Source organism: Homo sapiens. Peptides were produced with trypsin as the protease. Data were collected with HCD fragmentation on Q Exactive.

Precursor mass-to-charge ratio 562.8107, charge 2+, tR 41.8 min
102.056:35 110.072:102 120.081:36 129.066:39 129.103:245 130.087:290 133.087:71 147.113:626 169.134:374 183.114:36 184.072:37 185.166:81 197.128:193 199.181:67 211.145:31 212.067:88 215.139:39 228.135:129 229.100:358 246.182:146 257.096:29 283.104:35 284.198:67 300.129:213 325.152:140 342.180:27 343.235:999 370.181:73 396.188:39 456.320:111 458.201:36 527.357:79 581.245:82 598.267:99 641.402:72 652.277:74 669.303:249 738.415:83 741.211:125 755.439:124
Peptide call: C(pyrocam)LLNNALPVK (fair)
Assigned peaks: 147.113 -> y1; 246.182 -> y2; 343.235 -> y3; 456.320 -> y4; 527.357 -> y5; 641.402 -> y6; 755.439 -> y7; 257.096 -> b2; 370.181 -> b3; 598.267 -> b5; 669.303 -> b6; 129.103 -> y1-H2O; 130.087 -> y1-NH3; 738.415 -> y7-NH3; 581.245 -> b5-NH3; 652.277 -> b6-NH3; 229.100 -> a2; 169.134 -> internal-PV-CO; 197.128 -> internal-PV; 211.145 -> internal-LP; 228.135 -> internal-LN; 300.129 -> internal-NNA; 342.180 -> internal-LNN